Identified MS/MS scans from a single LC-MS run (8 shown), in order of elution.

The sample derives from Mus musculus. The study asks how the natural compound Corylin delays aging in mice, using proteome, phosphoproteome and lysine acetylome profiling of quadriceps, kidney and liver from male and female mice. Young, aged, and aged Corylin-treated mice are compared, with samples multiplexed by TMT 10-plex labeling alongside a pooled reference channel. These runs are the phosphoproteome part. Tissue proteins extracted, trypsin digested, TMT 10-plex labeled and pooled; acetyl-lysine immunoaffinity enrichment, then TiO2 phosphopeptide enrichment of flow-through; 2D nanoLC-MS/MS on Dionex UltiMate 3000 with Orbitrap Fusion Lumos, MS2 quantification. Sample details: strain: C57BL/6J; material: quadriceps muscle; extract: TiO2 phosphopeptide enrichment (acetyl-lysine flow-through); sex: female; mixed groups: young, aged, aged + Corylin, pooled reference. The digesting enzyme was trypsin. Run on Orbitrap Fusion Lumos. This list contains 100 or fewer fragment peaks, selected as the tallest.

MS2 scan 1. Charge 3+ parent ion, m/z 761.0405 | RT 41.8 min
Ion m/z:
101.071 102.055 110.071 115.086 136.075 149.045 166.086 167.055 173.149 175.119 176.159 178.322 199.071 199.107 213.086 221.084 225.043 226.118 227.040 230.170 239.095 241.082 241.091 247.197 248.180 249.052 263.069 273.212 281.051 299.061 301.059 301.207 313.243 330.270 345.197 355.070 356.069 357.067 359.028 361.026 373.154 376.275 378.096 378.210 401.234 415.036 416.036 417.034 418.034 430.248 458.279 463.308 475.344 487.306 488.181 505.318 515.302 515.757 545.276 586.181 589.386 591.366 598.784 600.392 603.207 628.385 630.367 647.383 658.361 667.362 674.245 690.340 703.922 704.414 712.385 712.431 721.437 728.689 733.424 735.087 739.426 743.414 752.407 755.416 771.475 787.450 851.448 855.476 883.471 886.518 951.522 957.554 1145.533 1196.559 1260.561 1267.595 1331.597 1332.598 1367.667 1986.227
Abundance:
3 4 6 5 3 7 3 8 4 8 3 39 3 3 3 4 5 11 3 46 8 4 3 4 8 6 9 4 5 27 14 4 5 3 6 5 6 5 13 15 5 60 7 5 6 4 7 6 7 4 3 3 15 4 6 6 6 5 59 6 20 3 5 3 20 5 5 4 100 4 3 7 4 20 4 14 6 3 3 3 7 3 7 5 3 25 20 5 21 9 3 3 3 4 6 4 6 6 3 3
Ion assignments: 376.275 -> y1 | 475.344 -> y2 | 589.386 -> y3 | 704.414 -> y4 | 851.448 -> y5 | 301.207 -> b1 | 430.248 -> b2 | 545.276 -> b3 | 658.361 -> b4 | 755.416 -> b5 | 883.471 -> b6 | 1145.533 -> b8 | 1260.561 -> b9 | 1331.597 -> b10 | 787.450 -> y5-CH4SO | 886.518 -> y6-CH4SO | 957.554 -> y7-CH4SO | 1196.559 -> b9-CH4SO | 1267.595 -> b10-CH4SO | 273.212 -> a1 | 630.367 -> a4 | 855.476 -> a6 | 373.154 -> PQM(+15.99) internal | 378.096 -> M(+15.99)DD internal | 488.181 -> PQM(+15.99)D internal | 603.207 -> PQM(+15.99)DD internal | 674.245 -> PQM(+15.99)DDA internal | 101.071 -> Imm-Q | 102.055 -> Imm-E | 230.170 -> tag ion | 1332.598 -> b10 M+1
Peptide: (+229.16)-AEDLPQM(+15.99)DDAVM(+15.99)DNVK(+229.16)
Confidence: 0.99
Bond coverage: 14 of 15
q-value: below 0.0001

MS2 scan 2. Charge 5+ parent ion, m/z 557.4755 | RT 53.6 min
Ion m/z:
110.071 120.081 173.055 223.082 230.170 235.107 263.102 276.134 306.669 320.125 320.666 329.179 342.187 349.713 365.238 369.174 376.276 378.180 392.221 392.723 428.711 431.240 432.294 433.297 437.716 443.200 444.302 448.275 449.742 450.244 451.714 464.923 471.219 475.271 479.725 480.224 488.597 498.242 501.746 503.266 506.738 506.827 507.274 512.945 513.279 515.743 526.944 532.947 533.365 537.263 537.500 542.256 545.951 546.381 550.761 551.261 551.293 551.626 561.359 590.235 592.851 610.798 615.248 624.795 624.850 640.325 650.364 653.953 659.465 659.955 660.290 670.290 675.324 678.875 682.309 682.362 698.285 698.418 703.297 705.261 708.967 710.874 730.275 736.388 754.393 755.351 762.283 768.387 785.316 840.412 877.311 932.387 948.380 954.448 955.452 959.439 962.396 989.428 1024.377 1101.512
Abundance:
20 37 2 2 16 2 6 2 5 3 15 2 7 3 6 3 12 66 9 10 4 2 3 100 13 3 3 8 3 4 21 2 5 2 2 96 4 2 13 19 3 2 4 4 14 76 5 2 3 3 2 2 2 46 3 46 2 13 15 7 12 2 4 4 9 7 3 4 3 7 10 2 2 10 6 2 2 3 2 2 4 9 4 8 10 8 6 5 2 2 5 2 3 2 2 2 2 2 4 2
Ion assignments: 376.276 -> y1 | 433.297 -> y2 | 546.381 -> y3 | 659.465 -> y4 | 624.850 -> y9++ | 682.362 -> y10++ | 710.874 -> y11++ | 768.387 -> y12++ | 503.266 -> b3 | 640.325 -> b4 | 320.666 -> b4++ | 755.351 -> b5 | 378.180 -> b5++ | 451.714 -> b6++ | 959.439 -> b7 | 480.224 -> b7++ | 515.743 -> b8++ | 1101.512 -> b9 | 551.261 -> b9++ | 624.795 -> b10++ | 682.309 -> b11++ | 989.428 -> b17++ | 659.955 -> b17+++ | 708.967 -> b18+++ | 592.851 -> y9-CH4SO++ | 650.364 -> y10-CH4SO++ | 678.875 -> y11-CH4SO++ | 736.388 -> y12-CH4SO++ | 369.174 -> b5-H2O++ | 471.219 -> b7-H2O++ | 506.738 -> b8-H2O++ | 542.256 -> b9-H2O++ | 475.271 -> a3 | 173.055 -> DG internal | 235.107 -> DF-CO internal | 263.102 -> DF internal | 276.134 -> FGA internal | 320.125 -> DFG internal | 443.200 -> GDRN internal | 110.071 -> Imm-H | 120.081 -> Imm-F | 230.170 -> tag ion | 660.290 -> b17+++ M+1
Peptide: (+229.16)-SGEHDFGAAFDGDGDRNM(+15.99)ILGK(+229.16)
Confidence: 0.99
Bond coverage: 16 of 21
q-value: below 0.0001

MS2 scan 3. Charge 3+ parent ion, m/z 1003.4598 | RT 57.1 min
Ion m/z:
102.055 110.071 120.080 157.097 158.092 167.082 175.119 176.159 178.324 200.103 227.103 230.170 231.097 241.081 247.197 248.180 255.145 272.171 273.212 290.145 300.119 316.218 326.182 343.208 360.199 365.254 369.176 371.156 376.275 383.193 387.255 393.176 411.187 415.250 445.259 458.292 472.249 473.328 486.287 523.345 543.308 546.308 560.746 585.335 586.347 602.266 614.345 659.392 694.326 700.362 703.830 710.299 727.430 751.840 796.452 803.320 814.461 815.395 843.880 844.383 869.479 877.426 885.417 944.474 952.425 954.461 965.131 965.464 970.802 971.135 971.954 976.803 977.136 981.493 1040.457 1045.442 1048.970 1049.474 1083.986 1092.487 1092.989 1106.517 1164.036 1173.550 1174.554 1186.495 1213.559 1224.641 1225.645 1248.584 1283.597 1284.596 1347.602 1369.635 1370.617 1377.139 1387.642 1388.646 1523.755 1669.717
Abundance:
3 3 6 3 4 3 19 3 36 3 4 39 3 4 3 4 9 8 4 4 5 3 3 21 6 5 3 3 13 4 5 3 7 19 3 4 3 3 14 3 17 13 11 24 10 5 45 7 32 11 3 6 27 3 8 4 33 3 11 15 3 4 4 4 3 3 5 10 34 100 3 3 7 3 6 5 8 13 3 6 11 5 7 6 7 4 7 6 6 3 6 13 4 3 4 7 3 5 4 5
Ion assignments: 175.119 -> y1 | 272.171 -> y2 | 343.208 -> y3 | 472.249 -> y4 | 585.335 -> y5 | 700.362 -> y6 | 815.395 -> y7 | 560.746 -> y9++ | 415.250 -> b2 | 486.287 -> b3 | 543.308 -> b4 | 614.345 -> b5 | 727.430 -> b6 | 814.461 -> b7 | 1224.641 -> b11 | 1523.755 -> b14 | 158.092 -> y1-NH3 | 255.145 -> y2-NH3 | 326.182 -> y3-NH3 | 954.461 -> y8-NH3 | 602.266 -> y10-H3PO4++ | 1387.642 -> y12-H3PO4 | 694.326 -> y12-H3PO4++ | 751.840 -> y13-H3PO4++ | 843.880 -> y15-H3PO4++ | 1048.970 -> y19-H3PO4++ | 1092.487 -> y20-H3PO4++ | 1248.584 -> y24-H3PO4++ | 796.452 -> b7-H2O | 1284.596 -> b23-H3PO4++ | 316.218 -> a1 | 387.255 -> a2 | 458.292 -> a3 | 586.347 -> a5 | 970.802 -> p-H3PO4+++ | 200.103 -> AAG internal | 227.103 -> EP internal | 300.119 -> PSD internal | 369.176 -> SPPS internal | 371.156 -> PSDA internal | 411.187 -> PPSE internal | 102.055 -> Imm-E | 230.170 -> tag ion | 844.383 -> y15-H3PO4++ M+1 | 971.135 -> p-H3PO4+++ M+1 | 1049.474 -> y19-H3PO4++ M+1 | 1092.989 -> y20-H3PO4++ M+1 | 1225.645 -> b11 M+1 | 1388.646 -> y12-H3PO4 M+1
Peptide: (+229.16)-NAAGAISPPSEPSDAIT(+79.97)C(+45.99)RDDLEAPR
Confidence: 0.99
Bond coverage: 16 of 25

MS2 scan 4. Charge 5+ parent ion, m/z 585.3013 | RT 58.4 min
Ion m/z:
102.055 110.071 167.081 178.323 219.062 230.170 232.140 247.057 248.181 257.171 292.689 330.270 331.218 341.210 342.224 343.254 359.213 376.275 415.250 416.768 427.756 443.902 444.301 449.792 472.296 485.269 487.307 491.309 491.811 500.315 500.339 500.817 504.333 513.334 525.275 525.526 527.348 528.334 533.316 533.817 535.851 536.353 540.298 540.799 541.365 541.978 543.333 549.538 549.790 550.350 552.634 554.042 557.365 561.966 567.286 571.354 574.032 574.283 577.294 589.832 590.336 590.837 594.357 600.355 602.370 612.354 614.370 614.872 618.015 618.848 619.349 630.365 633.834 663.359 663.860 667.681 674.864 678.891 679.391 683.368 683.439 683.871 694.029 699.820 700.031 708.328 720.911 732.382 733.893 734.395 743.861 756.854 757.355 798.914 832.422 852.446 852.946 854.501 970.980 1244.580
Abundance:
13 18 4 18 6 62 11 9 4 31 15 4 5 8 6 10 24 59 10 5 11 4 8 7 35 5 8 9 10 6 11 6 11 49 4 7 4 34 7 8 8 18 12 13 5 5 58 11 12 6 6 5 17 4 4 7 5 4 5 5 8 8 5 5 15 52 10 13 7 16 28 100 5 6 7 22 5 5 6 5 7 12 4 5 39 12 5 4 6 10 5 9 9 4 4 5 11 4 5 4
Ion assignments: 376.275 -> y1 | 513.334 -> y2 | 257.171 -> y2++ | 292.689 -> y3++ | 683.439 -> y4 | 342.224 -> y4++ | 854.501 -> y6 | 427.756 -> y6++ | 485.269 -> y7++ | 359.213 -> b1 | 472.296 -> b2 | 543.333 -> b3 | 630.365 -> b4 | 577.294 -> y9-H3PO4++ | 633.834 -> y10-H3PO4++ | 852.446 -> y11-H2O++ | 852.946 -> y11-NH3++ | 612.354 -> b4-H2O | 331.218 -> a1 | 444.301 -> a2 | 602.370 -> a4 | 219.062 -> PC(+45.99)-CO internal | 247.057 -> PC(+45.99) internal | 487.307 -> EK(+229.16) internal | 832.422 -> PC(+45.99)VEK(+229.16) internal | 102.055 -> Imm-E | 110.071 -> Imm-H | 230.170 -> tag ion
Peptide: (+229.16)-EIASPPC(+45.99)VEK(+229.16)LS(+79.97)DDGNVAHK(+229.16)
Confidence: 0.99
Bond coverage: 10 of 19
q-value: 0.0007

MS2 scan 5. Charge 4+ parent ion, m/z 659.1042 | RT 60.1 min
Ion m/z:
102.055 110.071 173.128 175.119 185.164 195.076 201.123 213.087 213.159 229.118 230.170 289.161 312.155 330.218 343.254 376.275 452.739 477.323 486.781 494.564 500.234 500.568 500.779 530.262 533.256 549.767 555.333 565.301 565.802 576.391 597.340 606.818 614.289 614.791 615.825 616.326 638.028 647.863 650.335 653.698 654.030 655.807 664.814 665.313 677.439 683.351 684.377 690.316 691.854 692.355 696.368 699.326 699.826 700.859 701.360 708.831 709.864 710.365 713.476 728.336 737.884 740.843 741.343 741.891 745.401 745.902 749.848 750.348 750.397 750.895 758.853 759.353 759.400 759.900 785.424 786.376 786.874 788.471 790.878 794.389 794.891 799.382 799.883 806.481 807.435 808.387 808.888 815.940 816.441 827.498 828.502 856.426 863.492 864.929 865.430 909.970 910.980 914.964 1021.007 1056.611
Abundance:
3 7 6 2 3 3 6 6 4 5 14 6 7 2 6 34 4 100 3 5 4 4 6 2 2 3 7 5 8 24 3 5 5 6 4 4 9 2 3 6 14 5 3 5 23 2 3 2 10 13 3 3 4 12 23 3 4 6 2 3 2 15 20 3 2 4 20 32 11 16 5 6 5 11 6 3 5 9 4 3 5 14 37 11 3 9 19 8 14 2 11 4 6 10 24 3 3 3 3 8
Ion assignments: 376.275 -> y1 | 477.323 -> y2 | 576.391 -> y3 | 677.439 -> y4 | 806.481 -> y5 | 343.254 -> b1 | 549.767 -> b8++ | 614.289 -> b9++ | 664.814 -> b10++ | 758.853 -> b12++ | 808.387 -> b13++ | 864.929 -> b14++ | 330.218 -> y4-H2O++ | 788.471 -> y5-H2O | 863.492 -> b7-H3PO4 | 500.779 -> b8-H3PO4++ | 565.301 -> b9-H3PO4++ | 615.825 -> b10-H3PO4++ | 655.807 -> b10-H2O++ | 699.326 -> b11-H2O++ | 709.864 -> b12-H3PO4++ | 749.848 -> b12-H2O++ | 759.400 -> b13-H3PO4++ | 799.382 -> b13-H2O++ | 815.940 -> b14-H3PO4++ | 102.055 -> Imm-E | 110.071 -> Imm-H | 230.170 -> tag ion | 614.791 -> b9++ M+1 | 616.326 -> b10-H3PO4++ M+1 | 665.313 -> b10++ M+1 | 699.826 -> b11-H2O++ M+1 | 710.365 -> b12-H3PO4++ M+1 | 750.348 -> b12-H2O++ M+1 | 759.353 -> b12++ M+1 | 816.441 -> b14-H3PO4++ M+1
Peptide: (+229.16)-LSGGHS(+79.97)LHETSTVLVETVTK(+229.16)
Confidence: 0.90
Runners-up: (+229.16)-LS(+79.97)GGHSLHETSTVLVETVTK(+229.16) [0.10]
Too few site-determining ions to place the modification firmly.
Bond coverage: 12 of 19
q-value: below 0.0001

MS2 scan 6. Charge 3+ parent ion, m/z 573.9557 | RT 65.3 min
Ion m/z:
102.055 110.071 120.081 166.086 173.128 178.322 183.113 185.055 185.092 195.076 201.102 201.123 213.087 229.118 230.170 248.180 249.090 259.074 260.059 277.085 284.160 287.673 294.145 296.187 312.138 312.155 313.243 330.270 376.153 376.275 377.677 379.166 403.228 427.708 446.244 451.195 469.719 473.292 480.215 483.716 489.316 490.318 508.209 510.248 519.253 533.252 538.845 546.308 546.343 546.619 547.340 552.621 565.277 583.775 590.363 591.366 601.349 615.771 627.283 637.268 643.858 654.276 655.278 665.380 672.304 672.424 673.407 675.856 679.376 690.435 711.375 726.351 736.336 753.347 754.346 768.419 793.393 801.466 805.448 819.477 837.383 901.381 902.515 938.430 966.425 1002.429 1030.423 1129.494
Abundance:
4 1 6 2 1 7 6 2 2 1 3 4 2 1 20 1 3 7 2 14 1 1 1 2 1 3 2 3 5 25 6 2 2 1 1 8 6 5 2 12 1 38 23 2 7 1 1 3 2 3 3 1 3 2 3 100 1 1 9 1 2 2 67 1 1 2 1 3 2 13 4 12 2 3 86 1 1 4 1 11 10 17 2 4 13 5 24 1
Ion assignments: 376.275 -> y1 | 490.318 -> y2 | 591.366 -> y3 | 296.187 -> y3++ | 690.435 -> y4 | 819.477 -> y5 | 379.166 -> b1 | 508.209 -> b2 | 655.278 -> b3 | 754.346 -> b4 | 901.381 -> b5 | 1030.423 -> b6 | 1129.494 -> b7 | 473.292 -> y2-NH3 | 287.673 -> y3-NH3++ | 672.424 -> y4-H2O | 673.407 -> y4-NH3 | 801.466 -> y5-H2O | 902.515 -> y6-CH4SO | 637.268 -> b3-H2O | 736.336 -> b4-H2O | 837.383 -> b5-CH4SO | 966.425 -> b6-CH4SO | 480.215 -> a2 | 627.283 -> a3 | 726.351 -> a4 | 1002.429 -> a6 | 552.621 -> p-CH4SO+++ | 173.128 -> VT-CO internal | 183.113 -> VT-H2O internal | 201.123 -> VT internal | 229.118 -> EV internal | 249.090 -> M(+15.99)E-CO internal | 259.074 -> M(+15.99)E-H2O internal | 277.085 -> M(+15.99)E internal | 376.153 -> VM(+15.99)E internal | 102.055 -> Imm-E | 120.081 -> Imm-F | 230.170 -> tag ion
Peptide: (+229.16)-C(+45.99)EFVM(+15.99)EVTNK(+229.16)
Confidence: 0.99
Bond coverage: 9 of 9
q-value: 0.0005

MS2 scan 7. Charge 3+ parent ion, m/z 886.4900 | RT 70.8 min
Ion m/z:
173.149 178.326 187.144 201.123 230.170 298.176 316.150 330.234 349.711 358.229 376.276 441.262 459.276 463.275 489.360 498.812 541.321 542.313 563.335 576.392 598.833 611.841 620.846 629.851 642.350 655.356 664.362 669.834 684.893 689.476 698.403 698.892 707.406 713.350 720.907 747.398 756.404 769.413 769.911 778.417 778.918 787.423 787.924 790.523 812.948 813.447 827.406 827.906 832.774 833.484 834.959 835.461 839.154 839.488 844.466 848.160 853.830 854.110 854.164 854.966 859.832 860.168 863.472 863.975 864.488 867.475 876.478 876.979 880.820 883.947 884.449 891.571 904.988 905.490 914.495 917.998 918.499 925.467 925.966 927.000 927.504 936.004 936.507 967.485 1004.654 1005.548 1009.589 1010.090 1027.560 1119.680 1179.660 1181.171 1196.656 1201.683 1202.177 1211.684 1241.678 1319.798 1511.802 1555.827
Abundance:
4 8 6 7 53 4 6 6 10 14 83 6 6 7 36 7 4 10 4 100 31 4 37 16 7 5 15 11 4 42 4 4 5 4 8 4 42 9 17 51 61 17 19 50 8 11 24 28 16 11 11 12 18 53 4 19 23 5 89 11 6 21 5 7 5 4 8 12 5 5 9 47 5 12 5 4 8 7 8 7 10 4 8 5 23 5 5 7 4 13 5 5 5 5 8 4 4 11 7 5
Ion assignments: 376.276 -> y1 | 489.360 -> y2 | 576.392 -> y3 | 689.476 -> y4 | 790.523 -> y5 | 891.571 -> y6 | 1004.654 -> y7 | 1119.680 -> y8 | 1319.798 -> y10 | 1009.589 -> y16++ | 358.229 -> b1 | 459.276 -> b2 | 669.834 -> b9++ | 713.350 -> b10++ | 827.406 -> b12++ | 883.947 -> b13++ | 441.262 -> b2-H2O | 542.313 -> b3-H3PO4 | 349.711 -> b4-H3PO4++ | 463.275 -> b6-H3PO4++ | 563.335 -> b8-H3PO4++ | 620.846 -> b9-H3PO4++ | 664.362 -> b10-H3PO4++ | 720.907 -> b11-H3PO4++ | 1555.827 -> b12-H3PO4 | 778.417 -> b12-H3PO4++ | 834.959 -> b13-H3PO4++ | 925.467 -> b14-H2O++ | 925.966 -> b14-NH3++ | 936.004 -> b15-H3PO4++ | 330.234 -> a1 | 853.830 -> p-H3PO4+++ | 880.820 -> p-NH3+++ | 201.123 -> VT internal | 316.150 -> VTD internal | 230.170 -> tag ion | 778.918 -> b12-H3PO4++ M+1 | 827.906 -> b12++ M+1 | 835.461 -> b13-H3PO4++ M+1 | 884.449 -> b13++ M+1 | 936.507 -> b15-H3PO4++ M+1 | 1010.090 -> y16++ M+1
Peptide: (+229.16)-QTT(+79.97)RINVTDSLDLTTLSIK(+229.16)
Confidence: 0.95
Bond coverage: 13 of 18
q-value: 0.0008

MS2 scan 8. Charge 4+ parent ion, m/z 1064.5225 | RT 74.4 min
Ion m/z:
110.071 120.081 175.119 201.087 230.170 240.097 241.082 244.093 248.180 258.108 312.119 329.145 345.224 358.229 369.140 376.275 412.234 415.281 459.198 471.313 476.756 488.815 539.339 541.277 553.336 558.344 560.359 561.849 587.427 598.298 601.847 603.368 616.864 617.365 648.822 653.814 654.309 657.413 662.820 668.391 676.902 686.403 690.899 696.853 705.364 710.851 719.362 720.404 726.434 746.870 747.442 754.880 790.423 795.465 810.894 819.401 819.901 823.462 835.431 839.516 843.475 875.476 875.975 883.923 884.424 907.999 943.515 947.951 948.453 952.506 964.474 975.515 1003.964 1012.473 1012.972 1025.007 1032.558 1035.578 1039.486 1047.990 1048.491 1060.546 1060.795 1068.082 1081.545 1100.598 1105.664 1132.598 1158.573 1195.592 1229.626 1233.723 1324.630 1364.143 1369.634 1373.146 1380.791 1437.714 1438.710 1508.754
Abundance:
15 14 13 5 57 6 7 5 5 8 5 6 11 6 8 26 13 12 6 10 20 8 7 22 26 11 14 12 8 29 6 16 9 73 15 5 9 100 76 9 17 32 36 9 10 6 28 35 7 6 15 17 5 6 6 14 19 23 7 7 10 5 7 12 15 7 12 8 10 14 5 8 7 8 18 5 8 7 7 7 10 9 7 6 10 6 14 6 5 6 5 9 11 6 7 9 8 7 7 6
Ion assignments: 376.275 -> y1 | 560.359 -> y3 | 657.413 -> y4 | 358.229 -> b1 | 471.313 -> b2 | 558.344 -> b3 | 686.403 -> b4 | 823.462 -> b5 | 412.234 -> b5++ | 952.506 -> b6 | 476.756 -> b6++ | 1081.545 -> b7 | 541.277 -> b7++ | 1195.592 -> b8 | 598.298 -> b8++ | 1324.630 -> b9 | 662.820 -> b9++ | 1437.714 -> b10 | 719.362 -> b10++ | 1508.754 -> b11 | 754.880 -> b11++ | 819.401 -> b12++ | 883.923 -> b13++ | 947.951 -> b14++ | 1012.473 -> b15++ | 1047.990 -> b16++ | 726.434 -> y5-H3PO4 | 839.516 -> y6-H3PO4 | 790.423 -> y10-H3PO4++ | 875.476 -> y12-H3PO4++ | 975.515 -> y14-H3PO4++ | 668.391 -> b4-H2O | 653.814 -> b9-H2O++ | 654.309 -> b9-NH3++ | 710.851 -> b10-NH3++ | 810.894 -> b12-NH3++ | 1003.964 -> b15-NH3++ | 1039.486 -> b16-NH3++ | 795.465 -> a5 | 201.087 -> AE internal | 240.097 -> EQ-H2O internal | 244.093 -> EN internal | 258.108 -> EQ internal | 329.145 -> QEA internal | 110.071 -> Imm-H | 230.170 -> tag ion | 819.901 -> b12++ M+1 | 875.975 -> y12-H3PO4++ M+1 | 884.424 -> b13++ M+1 | 948.453 -> b14++ M+1 | 1012.972 -> b15++ M+1 | 1048.491 -> b16++ M+1 | 1438.710 -> b10 M+1
Peptide: (+229.16)-QLSQHEENELAEEQEALAEGLC(+45.99)SM(+15.99)K(+229.16)LS(+79.97)PPSK(+229.16)
Confidence: 0.98
Bond coverage: 19 of 30